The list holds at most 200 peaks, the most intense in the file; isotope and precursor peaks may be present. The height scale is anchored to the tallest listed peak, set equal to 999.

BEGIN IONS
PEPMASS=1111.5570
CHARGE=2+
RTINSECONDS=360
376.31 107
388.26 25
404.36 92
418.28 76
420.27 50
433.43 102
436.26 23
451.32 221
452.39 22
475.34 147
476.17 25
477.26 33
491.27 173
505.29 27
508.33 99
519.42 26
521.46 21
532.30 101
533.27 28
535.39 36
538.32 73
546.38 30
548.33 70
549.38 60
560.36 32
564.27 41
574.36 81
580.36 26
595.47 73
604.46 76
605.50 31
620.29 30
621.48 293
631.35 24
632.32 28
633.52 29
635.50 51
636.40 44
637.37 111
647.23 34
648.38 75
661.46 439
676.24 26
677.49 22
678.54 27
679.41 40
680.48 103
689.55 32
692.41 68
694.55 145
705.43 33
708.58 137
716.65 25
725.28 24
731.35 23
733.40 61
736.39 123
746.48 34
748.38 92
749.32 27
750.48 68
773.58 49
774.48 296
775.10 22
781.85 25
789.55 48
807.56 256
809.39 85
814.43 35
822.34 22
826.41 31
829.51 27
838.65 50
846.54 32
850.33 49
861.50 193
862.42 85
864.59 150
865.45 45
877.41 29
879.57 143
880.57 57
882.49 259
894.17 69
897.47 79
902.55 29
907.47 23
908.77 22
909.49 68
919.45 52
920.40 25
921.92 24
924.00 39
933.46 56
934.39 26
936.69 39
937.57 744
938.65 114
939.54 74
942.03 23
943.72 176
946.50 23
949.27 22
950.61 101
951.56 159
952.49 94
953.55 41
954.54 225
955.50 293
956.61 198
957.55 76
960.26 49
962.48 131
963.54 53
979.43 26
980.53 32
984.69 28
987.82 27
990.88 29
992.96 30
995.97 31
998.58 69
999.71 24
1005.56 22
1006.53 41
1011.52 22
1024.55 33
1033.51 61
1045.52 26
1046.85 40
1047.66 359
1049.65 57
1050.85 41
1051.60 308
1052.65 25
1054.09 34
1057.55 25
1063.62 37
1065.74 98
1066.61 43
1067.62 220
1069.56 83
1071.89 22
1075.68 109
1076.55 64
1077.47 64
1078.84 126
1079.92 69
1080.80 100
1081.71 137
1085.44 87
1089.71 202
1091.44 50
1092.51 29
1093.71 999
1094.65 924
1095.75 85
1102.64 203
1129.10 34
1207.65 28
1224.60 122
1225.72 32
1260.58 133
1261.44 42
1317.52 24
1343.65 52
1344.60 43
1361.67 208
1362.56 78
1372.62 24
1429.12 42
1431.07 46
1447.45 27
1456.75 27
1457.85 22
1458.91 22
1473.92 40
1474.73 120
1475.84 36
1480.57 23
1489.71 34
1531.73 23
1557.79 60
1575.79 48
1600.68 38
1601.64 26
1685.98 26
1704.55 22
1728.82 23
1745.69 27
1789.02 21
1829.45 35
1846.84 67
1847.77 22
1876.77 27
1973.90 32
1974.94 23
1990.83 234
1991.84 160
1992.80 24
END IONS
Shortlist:
#1 (tmtpro)-ATQQQHDFTLTQTADGR | 99%
Chemical formula: C87[13C]7H149N27[15N]2O33
Matched intensity: 15%
Bonds covered: 10 of 16
Order not fixed by the main ion series: Q5-H6, D7-F8, T9-L10, A14-R17
Ions assigned: 418.28: y_4; 519.42: y_5; 748.38: y_7; 962.48: y_9; 1224.60: y_11; 1489.71: y_13; 809.39: y_14++; 1846.84: y_16; 376.31: b_1; 477.26: b_2; 733.40: b_4; 998.58: b_6; 1260.58: b_8; 1474.73: b_10; 1575.79: b_11; 731.35: y_7-NH3; 736.39: y_13-H2O++; 1728.82: y_15-NH3; 864.59: y_15-H2O++; 980.53: b_6-H2O; 1456.75: b_10-H2O; 1557.79: b_11-H2O; 1685.98: b_12-H2O; 705.43: a_4; 861.50: b_5 or y_8; 1361.67: y_12 or b_9; 1102.64: precursor-H2O++; 749.32: y_7 M+1; 963.54: y_9 M+1; 999.71: b_6 M+1; 1225.72: y_11 M+1; 1261.44: b_8 M+1; 1475.84: b_10 M+1; 1847.77: y_16 M+1

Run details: This one is from Homo sapiens. The sample: strain: HEK293T; material: cultured cells; extract: AHA-labelled newly synthesized proteins, streptavidin enrichment. Proteolytic enzyme: trypsin. The spectra come from Orbitrap Fusion Lumos, and fragmentation was by CID. Fragments were measured at unit resolution, so match them within 0.5 m/z.